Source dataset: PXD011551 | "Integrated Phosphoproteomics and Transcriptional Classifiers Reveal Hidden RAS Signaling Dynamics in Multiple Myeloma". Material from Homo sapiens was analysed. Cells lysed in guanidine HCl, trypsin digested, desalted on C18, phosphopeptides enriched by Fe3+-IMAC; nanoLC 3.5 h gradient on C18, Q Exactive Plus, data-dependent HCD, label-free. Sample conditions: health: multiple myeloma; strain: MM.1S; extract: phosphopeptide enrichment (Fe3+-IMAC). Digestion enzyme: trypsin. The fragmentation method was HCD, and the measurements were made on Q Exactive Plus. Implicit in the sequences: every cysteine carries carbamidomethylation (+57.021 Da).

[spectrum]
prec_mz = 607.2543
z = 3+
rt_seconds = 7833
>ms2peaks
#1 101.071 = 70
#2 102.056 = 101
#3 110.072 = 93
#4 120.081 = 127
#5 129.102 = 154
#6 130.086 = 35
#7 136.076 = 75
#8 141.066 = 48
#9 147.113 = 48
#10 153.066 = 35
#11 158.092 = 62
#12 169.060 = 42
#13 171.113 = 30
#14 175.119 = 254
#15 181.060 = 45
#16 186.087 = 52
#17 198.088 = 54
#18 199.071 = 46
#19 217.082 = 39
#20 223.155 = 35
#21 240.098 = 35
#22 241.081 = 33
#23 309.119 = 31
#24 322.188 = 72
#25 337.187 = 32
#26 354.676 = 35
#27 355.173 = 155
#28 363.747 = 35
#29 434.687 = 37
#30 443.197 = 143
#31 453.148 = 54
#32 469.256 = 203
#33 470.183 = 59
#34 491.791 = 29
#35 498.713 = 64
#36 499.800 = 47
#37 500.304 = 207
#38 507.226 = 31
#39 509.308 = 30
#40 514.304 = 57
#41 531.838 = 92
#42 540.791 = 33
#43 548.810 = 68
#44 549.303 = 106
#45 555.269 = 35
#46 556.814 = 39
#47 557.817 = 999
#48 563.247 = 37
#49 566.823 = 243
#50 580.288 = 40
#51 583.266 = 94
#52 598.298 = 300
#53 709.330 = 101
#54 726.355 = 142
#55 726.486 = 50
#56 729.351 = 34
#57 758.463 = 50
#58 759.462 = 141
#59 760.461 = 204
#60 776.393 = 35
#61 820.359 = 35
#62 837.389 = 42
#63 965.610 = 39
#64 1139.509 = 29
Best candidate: ANM[+15.9949]HISES[+79.9663]QQEFFR (confidence 50%); else ANM[+15.9949]HIS[+79.9663]ESQQEFFR (confidence 45%)
Protein: Uncharacterized protein C1orf21 (C1orf21, Q9H246)
Position in protein: 88-101
Observed mass: 1818.741 Da
Annotation for the leading candidate: 101.071 immonium Q; 102.056 immonium E; 110.072 immonium H; 120.081 immonium F; 158.092 a2; 169.060 b2-NH3; 175.119 y1; 186.087 b2; 322.188 y2; 354.676 y5-H2O++; 355.173 y5-NH3++; 434.687 b8-H3PO4++; 469.256 y3; 470.183 b4; 498.713 b9-H3PO4++; 555.269 a5; 580.288 y4-H2O; 583.266 b5; 598.298 y4; 709.330 y5-NH3; 726.355 y5; 837.389 y6-NH3; 1139.509 y9-H3PO4